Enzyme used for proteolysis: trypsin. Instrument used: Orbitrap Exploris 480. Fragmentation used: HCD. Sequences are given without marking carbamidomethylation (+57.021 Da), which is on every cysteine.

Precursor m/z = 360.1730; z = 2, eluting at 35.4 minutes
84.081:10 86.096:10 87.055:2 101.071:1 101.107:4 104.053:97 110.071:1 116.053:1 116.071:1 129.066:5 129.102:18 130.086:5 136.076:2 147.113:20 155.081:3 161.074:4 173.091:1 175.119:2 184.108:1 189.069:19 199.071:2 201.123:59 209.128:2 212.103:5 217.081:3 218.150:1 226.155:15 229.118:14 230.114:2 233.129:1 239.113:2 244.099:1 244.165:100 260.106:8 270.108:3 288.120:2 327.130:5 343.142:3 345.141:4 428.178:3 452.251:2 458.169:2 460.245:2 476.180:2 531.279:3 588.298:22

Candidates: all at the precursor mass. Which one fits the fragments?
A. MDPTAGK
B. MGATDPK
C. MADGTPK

MGATDPK, labeled B. Number of matched b and y ions: 2 for A, 8 for B and 4 for C.

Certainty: 0.98
Fragment matches:
244.165	y2
104.053	Imm-M
588.298	y6
147.113	y1
189.069	b2
129.102	y1-18
226.155	y2-18
84.081	Imm-K-17
260.106	b3
129.066	internal GA
130.086	y1-17
212.103	internal GAT-18
101.107	Imm-K
345.141	internal GATD
161.074	a2
270.108	internal ATD-18
217.081	internal TD
531.279	y5
343.142	b4-18
155.081	internal AT-18
460.245	y4
230.114	internal GAT
458.169	b5-18
199.071	internal TD-18
288.120	internal ATD
476.180	b5
101.071	internal GA-28
173.091	internal AT